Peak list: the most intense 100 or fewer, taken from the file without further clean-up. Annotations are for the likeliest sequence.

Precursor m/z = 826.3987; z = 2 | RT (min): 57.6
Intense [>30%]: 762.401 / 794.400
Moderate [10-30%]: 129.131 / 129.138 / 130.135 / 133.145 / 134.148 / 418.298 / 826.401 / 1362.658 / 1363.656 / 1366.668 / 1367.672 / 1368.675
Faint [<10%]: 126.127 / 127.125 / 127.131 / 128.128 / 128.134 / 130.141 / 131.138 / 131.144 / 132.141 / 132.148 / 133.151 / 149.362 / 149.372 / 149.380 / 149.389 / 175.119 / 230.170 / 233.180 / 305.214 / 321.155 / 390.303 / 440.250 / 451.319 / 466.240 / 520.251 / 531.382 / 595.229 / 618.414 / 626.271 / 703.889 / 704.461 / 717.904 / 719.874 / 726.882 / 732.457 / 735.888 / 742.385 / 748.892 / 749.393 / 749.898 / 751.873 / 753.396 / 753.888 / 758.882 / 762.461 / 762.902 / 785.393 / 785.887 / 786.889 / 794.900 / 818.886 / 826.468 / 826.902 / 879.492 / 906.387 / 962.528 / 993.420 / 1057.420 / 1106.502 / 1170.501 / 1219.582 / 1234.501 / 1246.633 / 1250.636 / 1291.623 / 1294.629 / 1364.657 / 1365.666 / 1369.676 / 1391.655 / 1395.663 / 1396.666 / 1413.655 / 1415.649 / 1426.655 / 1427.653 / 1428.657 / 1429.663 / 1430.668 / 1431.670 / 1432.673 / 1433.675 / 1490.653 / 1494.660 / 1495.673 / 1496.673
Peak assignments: reporter at 126.127, reporter at 127.125, reporter at 127.131, reporter at 128.128, reporter at 128.134, reporter at 129.131, reporter at 129.138, reporter at 130.135, reporter at 130.141, reporter at 131.138, reporter at 131.144, reporter at 132.141, reporter at 132.148, reporter at 133.145, reporter at 133.151, reporter at 134.148, y1 at 175.119, intact tag at 305.214, y2-NH3 at 321.155, a1 at 390.303, b1 at 418.298, y3 at 466.240, b2 at 531.382, b3 at 618.414, y4 at 626.271, a4 at 704.461, b4 at 732.457, parent-CH4SO^2 at 794.400, parent-CH4SO^2 M+1 at 794.900, parent^2 at 826.401, parent^2 M+1 at 826.902, b5 at 879.492, b6-CH4SO at 962.528, y8-CH4SO at 1057.420, y9-CH4SO at 1170.501, y9 at 1234.501
Best candidate: [TMTpro]-LLSNM[Oxidation]M[Oxidation]C[Carbamidomethyl]QYR (probable)
PTMs: a TMTpro tag on the N-terminus, oxidation on M5, oxidation on M6 and carbamidomethylation on C7
Calculated monoisotopic mass: 1650.7853 Da
Explained intensity: 45%
Protein match: Proteasome subunit beta type-8 (PSMB8, P28062)
Observed mass: 1650.783 Da

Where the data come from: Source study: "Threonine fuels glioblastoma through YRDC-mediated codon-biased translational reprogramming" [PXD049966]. Species: Homo sapiens. Recorded for this sample: strain: GSC456; material: glioblastoma stem cells; health: glioblastoma; fraction: 04. The protease used was trypsin. How were the spectra acquired? On Orbitrap Fusion Lumos, using HCD.